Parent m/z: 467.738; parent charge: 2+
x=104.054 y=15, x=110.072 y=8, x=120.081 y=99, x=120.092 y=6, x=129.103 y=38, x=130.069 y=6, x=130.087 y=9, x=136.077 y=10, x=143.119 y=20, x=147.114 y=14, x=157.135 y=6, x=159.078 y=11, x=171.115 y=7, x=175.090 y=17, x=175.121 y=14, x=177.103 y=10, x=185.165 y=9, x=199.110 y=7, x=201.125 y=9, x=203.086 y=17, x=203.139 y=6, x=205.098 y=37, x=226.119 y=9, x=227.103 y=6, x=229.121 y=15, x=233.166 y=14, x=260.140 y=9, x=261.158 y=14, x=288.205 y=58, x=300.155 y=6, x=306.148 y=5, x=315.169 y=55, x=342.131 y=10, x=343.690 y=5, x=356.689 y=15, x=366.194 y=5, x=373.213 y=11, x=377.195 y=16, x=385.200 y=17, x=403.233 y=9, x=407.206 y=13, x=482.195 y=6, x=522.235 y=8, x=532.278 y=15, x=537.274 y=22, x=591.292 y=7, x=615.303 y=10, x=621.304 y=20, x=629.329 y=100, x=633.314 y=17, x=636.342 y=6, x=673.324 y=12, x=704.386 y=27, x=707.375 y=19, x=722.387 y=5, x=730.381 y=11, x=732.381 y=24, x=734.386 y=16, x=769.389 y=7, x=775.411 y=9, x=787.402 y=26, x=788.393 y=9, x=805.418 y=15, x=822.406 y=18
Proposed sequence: FGTPEDLR
Match confidence: firm, 99%
PTMs: none; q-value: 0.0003; Protein match: 1,4-alpha-glucan branching enzyme GlgB (glgB, A0A4V0YQW5); Residues: 230-237; Neutral mass: 933.461 Da; Order taken from the database: none
Ion assignments:
x=104.054 y=15 unknown, x=110.072 y=8 unknown, x=120.081 y=99 imm. F, x=120.092 y=6 unknown, x=129.103 y=38 unknown, x=130.069 y=6 unknown, x=130.087 y=9 unknown, x=136.077 y=10 unknown, x=143.119 y=20 unknown, x=147.114 y=14 unknown, x=157.135 y=6 unknown, x=159.078 y=11 internal GT, x=171.115 y=7 internal TP-CO, x=175.090 y=17 unknown, x=175.121 y=14 y1, x=177.103 y=10 a2, x=185.165 y=9 unknown, x=199.110 y=7 internal TP, x=201.125 y=9 internal DL-CO, x=203.086 y=17 unknown, x=203.139 y=6 unknown, x=205.098 y=37 b2, x=226.119 y=9 unknown, x=227.103 y=6 internal PE, x=229.121 y=15 internal DL, x=233.166 y=14 unknown, x=260.140 y=9 unknown, x=261.158 y=14 unknown, x=288.205 y=58 y2, x=300.155 y=6 unknown, x=306.148 y=5 b3, x=315.169 y=55 y5^2+, x=342.131 y=10 internal PED, x=343.690 y=5 unknown, x=356.689 y=15 y6-H2O^2+, x=366.194 y=5 unknown, x=373.213 y=11 unknown, x=377.195 y=16 unknown, x=385.200 y=17 y7-H2O^2+, x=403.233 y=9 y3, x=407.206 y=13 unknown, x=482.195 y=6 unknown, x=522.235 y=8 unknown, x=532.278 y=15 y4, x=537.274 y=22 unknown, x=591.292 y=7 unknown, x=615.303 y=10 unknown, x=621.304 y=20 unknown, x=629.329 y=100 y5, x=633.314 y=17 unknown, x=636.342 y=6 unknown, x=673.324 y=12 unknown, x=704.386 y=27 unknown, x=707.375 y=19 unknown, x=722.387 y=5 unknown, x=730.381 y=11 y6, x=732.381 y=24 unknown, x=734.386 y=16 unknown, x=769.389 y=7 y7-H2O, x=775.411 y=9 unknown, x=787.402 y=26 y7, x=788.393 y=9 unknown, x=805.418 y=15 unknown, x=822.406 y=18 unknown

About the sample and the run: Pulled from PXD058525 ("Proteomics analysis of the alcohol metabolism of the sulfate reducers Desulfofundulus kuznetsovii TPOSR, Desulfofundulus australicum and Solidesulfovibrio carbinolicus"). Conditions of this sample: material: cells; genotype: wild type; treatment: electron donor: methanol; dose: 20 mM; medium: sulfate basal medium with cobalt and vitamin B12; time: mid-exponential phase. Digestion protease: trypsin. Mass spectrometer: Orbitrap Exploris 480. Fragmentation method: HCD.